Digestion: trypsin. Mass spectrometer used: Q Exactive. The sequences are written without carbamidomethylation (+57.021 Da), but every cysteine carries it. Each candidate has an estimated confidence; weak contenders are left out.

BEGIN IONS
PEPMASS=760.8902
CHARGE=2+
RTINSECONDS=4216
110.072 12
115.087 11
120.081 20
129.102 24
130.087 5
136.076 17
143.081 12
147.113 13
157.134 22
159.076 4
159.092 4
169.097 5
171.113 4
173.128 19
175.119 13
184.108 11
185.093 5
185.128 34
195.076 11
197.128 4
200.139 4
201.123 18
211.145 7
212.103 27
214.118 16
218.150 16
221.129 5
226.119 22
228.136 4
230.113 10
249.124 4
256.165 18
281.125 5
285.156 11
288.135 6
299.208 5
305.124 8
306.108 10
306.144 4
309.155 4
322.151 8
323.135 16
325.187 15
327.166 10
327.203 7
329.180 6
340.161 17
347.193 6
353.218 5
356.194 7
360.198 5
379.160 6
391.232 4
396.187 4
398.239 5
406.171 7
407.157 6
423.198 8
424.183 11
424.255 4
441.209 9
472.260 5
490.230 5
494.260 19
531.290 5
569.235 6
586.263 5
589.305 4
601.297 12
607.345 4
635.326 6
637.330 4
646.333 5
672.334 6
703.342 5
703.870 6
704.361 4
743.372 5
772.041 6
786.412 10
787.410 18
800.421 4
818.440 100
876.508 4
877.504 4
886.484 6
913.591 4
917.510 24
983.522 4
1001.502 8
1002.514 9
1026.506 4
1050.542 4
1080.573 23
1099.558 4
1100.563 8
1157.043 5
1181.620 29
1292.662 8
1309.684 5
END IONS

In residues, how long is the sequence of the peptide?
Its length is 13 residues.

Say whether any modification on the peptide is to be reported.
The answer is no.

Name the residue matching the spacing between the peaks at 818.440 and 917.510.
Spacing 99.070 -> valine (V), residue mass 99.068.

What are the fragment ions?
147.113 y1+ +K, 218.150 y2+ +A, 347.193 y3+ +E, 494.260 y4+ +F, 607.345 y5+ +I, 818.440 y7+ +PN, 917.510 y8+ +V, 1080.573 y9+ +Y, 1181.620 y10+ +T, 1309.684 y11+ +Q, 703.870 y12++ +P, 212.103 b2+ +NP, 340.161 b3+ +Q, 441.209 b4+ +T, 703.342 b6+ +YV, 129.102 y1-H2O+, 130.087 y1-NH3+, 200.139 y2-H2O+, 201.123 y2-NH3+, 329.180 y3-H2O+, 704.361 y6-NH3+, 1292.662 y11-NH3+, 646.333 y11-H2O++, 195.076 b2-NH3+, 322.151 b3-H2O+, 323.135 b3-NH3+, 423.198 b4-H2O+, 424.183 b4-NH3+, 586.263 b5-H2O+, 184.108 a2+, 197.128 int. VP, 226.119 int. PQ, 228.136 int. NI, 230.113 int. QT, 309.155 int. PQT-H2O, 325.187 int. PNI, 327.166 int. PQT, 424.255 int. VPNI, 490.230 int. PQTY, 601.297 int. PNIFE, 672.334 int. PNIFEA, 120.081 imm. F, 136.076 imm. Y

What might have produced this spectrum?
NPQTYVPNIFEAK
P(correct): 0.99

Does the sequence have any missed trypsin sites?
No missed sites.

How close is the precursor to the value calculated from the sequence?
theoretical_mz=760.8908; error=-0.8 ppm.

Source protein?
Hydrolase, CocE/NonD family (MXAN_3810, Q1D5T1), residues 602 to 614.

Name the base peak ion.
Identity of m/z 818.440: y7+ - the last 7 residues (PNIFEAK), charge 1+.